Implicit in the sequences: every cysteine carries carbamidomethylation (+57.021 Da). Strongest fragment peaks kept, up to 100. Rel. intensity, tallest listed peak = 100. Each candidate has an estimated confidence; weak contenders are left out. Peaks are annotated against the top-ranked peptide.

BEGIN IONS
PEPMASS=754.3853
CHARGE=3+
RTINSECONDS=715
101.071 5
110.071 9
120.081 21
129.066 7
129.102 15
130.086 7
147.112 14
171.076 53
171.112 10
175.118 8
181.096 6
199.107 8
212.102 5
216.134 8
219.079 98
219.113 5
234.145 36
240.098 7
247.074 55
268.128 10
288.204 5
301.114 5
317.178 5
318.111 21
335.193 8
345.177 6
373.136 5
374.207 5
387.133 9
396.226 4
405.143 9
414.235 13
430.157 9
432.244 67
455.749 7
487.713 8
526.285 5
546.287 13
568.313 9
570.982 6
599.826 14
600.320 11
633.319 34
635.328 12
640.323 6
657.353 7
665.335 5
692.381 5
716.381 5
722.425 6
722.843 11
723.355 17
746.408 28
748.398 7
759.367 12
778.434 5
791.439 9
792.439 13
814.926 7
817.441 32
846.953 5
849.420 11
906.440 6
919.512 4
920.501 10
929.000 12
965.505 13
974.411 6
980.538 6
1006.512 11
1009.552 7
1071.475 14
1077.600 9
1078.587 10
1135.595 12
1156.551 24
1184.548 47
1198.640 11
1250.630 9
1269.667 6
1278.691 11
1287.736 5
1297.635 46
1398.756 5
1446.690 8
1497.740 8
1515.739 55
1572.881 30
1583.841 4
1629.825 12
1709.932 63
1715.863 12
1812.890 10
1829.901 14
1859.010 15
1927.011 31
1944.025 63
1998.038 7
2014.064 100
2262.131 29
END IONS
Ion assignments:
  219.079 a2
  432.244 y4
  1709.932 y15
  1944.025 y17
  1515.739 b13
  247.074 b2
  1184.548 b10
  1297.635 b11
  234.145 y2
  633.319 y6
  817.441 y8
  1927.011 y17-NH3
  1572.881 y14
  746.408 y7
  1156.551 a10
  318.111 b3
  120.081 Imm-F
  129.102 y1-H2O
  1829.901 b16
  147.112 y1
  1071.475 b9
  414.235 y4-H2O
  546.287 y5
  1715.863 b15
  929.000 y16++
  849.420 b15-H2O++
  722.843 b12++
  171.112 internal-PT-CO
  1812.890 b16-NH3
  920.501 y16-NH3++
  387.133 b4-H2O
  1077.600 y10
  405.143 b4
  110.071 Imm-H
  1497.740 b13-H2O
  216.134 y2-H2O
  487.713 b8++
  199.107 internal-PT
  335.193 y3
  814.926 b14++
  1998.038 y18-NH3
  130.086 y1-NH3
  906.440 b16-H2O++
  640.323 b11-H2O++
  181.096 internal-PT-H2O
  722.425 y13++
  974.411 b8
  317.178 y3-H2O
  1287.736 y12
  212.102 internal-NP
  846.953 y15-NH3++
  219.113 internal-FA
  778.434 y14-NH3++
Ranked matches:
* DMASFHERPIIFALSNPTSK (almost certain)
Mods: none | Error: +1.3 ppm | Intensity explained: 66% | Bond coverage: 18 of 19 | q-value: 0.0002 | Neutral mass: 2260.134 Da | Order not shown by the fragments: D1-M2

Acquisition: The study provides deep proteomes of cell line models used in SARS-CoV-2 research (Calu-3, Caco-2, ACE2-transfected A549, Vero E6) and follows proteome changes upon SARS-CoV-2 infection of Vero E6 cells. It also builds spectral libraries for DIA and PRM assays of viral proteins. Sample details: material: cells. enzyme=trypsin. The spectra were recorded on Orbitrap Fusion Lumos.